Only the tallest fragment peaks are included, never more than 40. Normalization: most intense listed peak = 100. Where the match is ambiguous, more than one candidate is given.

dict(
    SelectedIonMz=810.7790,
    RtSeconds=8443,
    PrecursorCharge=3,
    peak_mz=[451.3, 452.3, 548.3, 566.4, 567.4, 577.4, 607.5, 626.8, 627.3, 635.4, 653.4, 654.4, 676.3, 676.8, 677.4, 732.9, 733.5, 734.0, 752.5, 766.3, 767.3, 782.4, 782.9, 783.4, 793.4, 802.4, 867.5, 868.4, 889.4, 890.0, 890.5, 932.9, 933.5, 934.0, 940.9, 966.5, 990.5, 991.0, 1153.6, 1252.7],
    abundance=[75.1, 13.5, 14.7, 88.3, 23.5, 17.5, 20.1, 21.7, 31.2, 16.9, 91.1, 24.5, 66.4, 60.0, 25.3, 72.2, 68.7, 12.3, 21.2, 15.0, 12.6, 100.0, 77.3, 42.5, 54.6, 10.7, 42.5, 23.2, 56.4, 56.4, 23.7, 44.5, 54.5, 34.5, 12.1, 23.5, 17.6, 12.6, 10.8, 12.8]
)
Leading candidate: (+304.21)-SM(+15.99)ESADLVVVLVDVSDK(+304.21), very strong
Molecular formula: C93[13C]14H182N20[15N]4O36S
Error: -2.8 ppm
Matched intensity: 60%
Bonds covered: 9 of 16
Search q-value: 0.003
Observed mass: 2429.315 Da
Ions assigned: 451.3 = y1, 452.3 = y1 iso1, 548.3 = y2-H2O, 566.4 = y2, 567.4 = y2 iso1, 577.4 = b8^2, 627.3 = b9^2, 635.4 = y3-H2O, 653.4 = y3, 654.4 = y3 iso1, 676.3 = b10^2, 732.9 = b11^2, 752.5 = y4, 782.4 = b12^2, 867.5 = y5, 868.4 = y5 iso1, 890.0 = b14^2, 933.5 = b15^2, 966.5 = y6, 990.5 = b16^2, 1153.6 = b8, 1252.7 = b9

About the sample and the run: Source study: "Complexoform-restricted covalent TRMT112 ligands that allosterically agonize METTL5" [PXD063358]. Sampled organism(s): Homo sapiens. Experimental condition: strain: Ramos; material: cells; extract: streptavidin enrichment of probe-labelled proteins (protein-directed ABPP); method: TMT multiplex, MS3, Orbitrap; multiplexed conditions: DMSO or competitors FWG-1A, FWG-1B, FWG-2A, FWG-2B (50 µM, 3 h) followed by alkyne probes FWG-3A, FWG-3B, FWG-4A, FWG-4B (10 µM, 1 h); fraction: 06. The protease used was trypsin. Fragmented by CID. Low-resolution MS/MS; allow 0.5 m/z on fragment masses.